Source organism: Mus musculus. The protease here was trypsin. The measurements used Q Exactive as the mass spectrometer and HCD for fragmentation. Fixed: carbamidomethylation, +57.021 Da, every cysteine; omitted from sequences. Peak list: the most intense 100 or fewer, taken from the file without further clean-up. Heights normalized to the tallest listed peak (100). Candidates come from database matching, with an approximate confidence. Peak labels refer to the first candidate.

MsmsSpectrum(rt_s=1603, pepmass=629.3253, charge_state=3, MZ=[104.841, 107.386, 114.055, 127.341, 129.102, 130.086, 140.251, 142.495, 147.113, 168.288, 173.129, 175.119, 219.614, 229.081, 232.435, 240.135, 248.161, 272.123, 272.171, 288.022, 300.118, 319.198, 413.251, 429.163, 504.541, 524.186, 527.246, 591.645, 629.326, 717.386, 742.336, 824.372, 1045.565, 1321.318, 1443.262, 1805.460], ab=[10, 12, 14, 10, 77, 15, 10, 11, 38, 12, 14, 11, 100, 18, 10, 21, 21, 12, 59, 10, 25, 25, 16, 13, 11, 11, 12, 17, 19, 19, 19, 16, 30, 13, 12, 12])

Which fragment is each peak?
147.113 → y1
248.161 → y2
319.198 → y3
717.386 → y7
1045.565 → y10
591.645 → y17+++
114.055 → b1
229.081 → b2
300.118 → b3
429.163 → b4
742.336 → b7
129.102 → y1-H2O
130.086 → y1-NH3
824.372 → b8-NH3
272.123 → a3
629.326 → prec+++
413.251 → internal-KNAV

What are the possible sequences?
[Acetyl]-ADAEKNAVAEKNNAVATK, 99%